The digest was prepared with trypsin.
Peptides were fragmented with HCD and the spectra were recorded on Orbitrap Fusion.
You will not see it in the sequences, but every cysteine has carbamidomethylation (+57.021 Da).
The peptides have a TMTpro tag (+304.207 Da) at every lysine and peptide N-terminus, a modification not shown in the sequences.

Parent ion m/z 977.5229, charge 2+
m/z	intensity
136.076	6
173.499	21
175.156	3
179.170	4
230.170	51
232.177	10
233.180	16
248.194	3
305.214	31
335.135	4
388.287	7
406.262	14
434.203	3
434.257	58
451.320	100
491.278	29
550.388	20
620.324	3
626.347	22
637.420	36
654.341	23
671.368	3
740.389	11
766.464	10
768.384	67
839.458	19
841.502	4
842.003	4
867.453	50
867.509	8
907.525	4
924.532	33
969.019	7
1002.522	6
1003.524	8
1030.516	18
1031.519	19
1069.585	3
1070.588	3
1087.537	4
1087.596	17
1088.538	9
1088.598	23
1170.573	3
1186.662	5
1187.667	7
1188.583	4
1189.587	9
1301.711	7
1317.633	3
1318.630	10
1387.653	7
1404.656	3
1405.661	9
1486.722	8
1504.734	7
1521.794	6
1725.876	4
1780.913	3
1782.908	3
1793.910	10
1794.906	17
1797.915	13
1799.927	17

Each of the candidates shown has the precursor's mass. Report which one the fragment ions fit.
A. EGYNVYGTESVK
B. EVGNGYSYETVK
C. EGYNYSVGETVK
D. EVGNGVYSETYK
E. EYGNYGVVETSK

The answer is A, EGYNVYGTESVK. Totals of matched b and y ions: 18 for A, 4 for B, 8 for C, 2 for D and 7 for E.

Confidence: confident, 99%
Peak assignments: 136.076 -> imm Y; 305.214 -> intact tag; 335.135 -> int GYN; 406.262 -> a1; 434.203 -> int GYNV; 434.257 -> b1; 451.320 -> y1; 491.278 -> b2; 550.388 -> y2; 626.347 -> a3; 637.420 -> y3; 654.341 -> b3; 740.389 -> a4; 766.464 -> y4; 768.384 -> b4; 839.458 -> a5; 867.453 -> b5; 867.509 -> y5; 924.532 -> y6; 969.019 -> prec-17^2; 1002.522 -> a6; 1030.516 -> b6; 1031.519 -> b6 isotope; 1069.585 -> y7-18; 1070.588 -> y7-18 isotope; 1087.537 -> b7; 1087.596 -> y7; 1088.598 -> y7 isotope; 1170.573 -> b8-18; 1186.662 -> y8; 1187.667 -> y8 isotope; 1188.583 -> b8; 1317.633 -> b9; 1404.656 -> b10